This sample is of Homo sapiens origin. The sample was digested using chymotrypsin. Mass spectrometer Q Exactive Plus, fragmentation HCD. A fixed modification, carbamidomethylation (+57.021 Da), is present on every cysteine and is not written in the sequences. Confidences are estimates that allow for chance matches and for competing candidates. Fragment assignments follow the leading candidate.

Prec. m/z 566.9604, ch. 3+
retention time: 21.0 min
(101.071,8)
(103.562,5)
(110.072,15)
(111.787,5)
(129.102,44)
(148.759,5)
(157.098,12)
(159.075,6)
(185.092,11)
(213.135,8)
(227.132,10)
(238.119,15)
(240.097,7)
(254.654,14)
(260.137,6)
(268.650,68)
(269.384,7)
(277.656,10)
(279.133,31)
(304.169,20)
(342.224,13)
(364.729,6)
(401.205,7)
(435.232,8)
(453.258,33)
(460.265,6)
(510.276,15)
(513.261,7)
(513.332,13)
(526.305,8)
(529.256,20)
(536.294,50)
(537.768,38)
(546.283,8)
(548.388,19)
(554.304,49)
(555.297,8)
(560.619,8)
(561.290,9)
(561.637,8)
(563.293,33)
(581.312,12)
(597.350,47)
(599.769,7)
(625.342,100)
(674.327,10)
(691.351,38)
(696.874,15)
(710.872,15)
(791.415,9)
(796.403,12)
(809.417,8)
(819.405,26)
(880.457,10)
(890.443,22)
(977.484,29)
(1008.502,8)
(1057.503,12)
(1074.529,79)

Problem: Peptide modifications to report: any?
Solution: No, there is none to report.

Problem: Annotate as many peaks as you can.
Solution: 101.071 is imm. Q; 157.098 is internal-PS-CO; 159.075 is internal-SA; 185.092 is internal-PS; 227.132 is b4(2+); 268.650 is b5-H2O(2+); 277.656 is b5(2+); 279.133 is y2; 304.169 is b6-H2O(2+); 435.232 is y3; 453.258 is b4; 510.276 is internal-QQRP; 526.305 is a5; 529.256 is y9-NH3(2+); 536.294 is b5-H2O; 537.768 is y9(2+); 554.304 is b5; 561.290 is prec-NH3(3+); 563.293 is y4; 597.350 is a6; 625.342 is b6; 674.327 is y5-NH3; 691.351 is y5; 710.872 is b13(2+); 791.415 is b8-H2O; 809.417 is b8; 819.405 is y6; 880.457 is b9; 890.443 is y7; 977.484 is y8; 1057.503 is y9-NH3; 1074.529 is y9

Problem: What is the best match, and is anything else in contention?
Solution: RAPQTAPSAQQQRPY [99%]

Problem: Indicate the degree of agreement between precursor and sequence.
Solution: The deviation from the calculated m/z of 566.9605 is -0.2 ppm.